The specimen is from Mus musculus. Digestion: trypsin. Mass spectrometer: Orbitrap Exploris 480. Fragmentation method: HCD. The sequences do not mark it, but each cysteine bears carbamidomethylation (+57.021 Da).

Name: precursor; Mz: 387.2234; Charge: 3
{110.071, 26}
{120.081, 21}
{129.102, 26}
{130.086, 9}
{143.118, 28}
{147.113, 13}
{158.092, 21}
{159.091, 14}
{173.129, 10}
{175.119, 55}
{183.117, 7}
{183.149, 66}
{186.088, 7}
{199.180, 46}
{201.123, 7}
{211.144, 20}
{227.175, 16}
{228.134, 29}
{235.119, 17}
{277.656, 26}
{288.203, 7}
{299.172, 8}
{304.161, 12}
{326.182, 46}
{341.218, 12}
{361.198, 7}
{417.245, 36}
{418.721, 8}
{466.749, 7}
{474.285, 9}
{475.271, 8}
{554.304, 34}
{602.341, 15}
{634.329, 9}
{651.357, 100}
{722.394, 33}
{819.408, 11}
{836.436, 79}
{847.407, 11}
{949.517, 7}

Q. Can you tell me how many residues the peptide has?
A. Its length is 10 residues.

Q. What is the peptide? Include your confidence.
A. PLINAPHLER
ID confidence: 99%

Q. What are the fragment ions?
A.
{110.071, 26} H immonium
{120.081, 21} n/a
{129.102, 26} n/a
{130.086, 9} n/a
{143.118, 28} n/a
{147.113, 13} n/a
{158.092, 21} y1-NH3
{159.091, 14} n/a
{173.129, 10} n/a
{175.119, 55} y1
{183.117, 7} n/a
{183.149, 66} a2
{186.088, 7} internal NA
{199.180, 46} internal LI-CO
{201.123, 7} n/a
{211.144, 20} b2
{227.175, 16} internal LI
{228.134, 29} internal IN
{235.119, 17} internal PH
{277.656, 26} y4²⁺
{288.203, 7} n/a
{299.172, 8} internal INA
{304.161, 12} y2
{326.182, 46} y5²⁺
{341.218, 12} internal LIN
{361.198, 7} n/a
{417.245, 36} y3
{418.721, 8} y7²⁺
{466.749, 7} y8-NH3²⁺
{474.285, 9} n/a
{475.271, 8} n/a
{554.304, 34} y4
{602.341, 15} n/a
{634.329, 9} y5-NH3
{651.357, 100} y5
{722.394, 33} y6
{819.408, 11} y7-NH3
{836.436, 79} y7
{847.407, 11} n/a
{949.517, 7} y8

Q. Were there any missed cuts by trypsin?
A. There are none.

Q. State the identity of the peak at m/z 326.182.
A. The peak at m/z 326.182 is assigned to y5²⁺, which represents the last 5 residues (PHLER), charge 2+.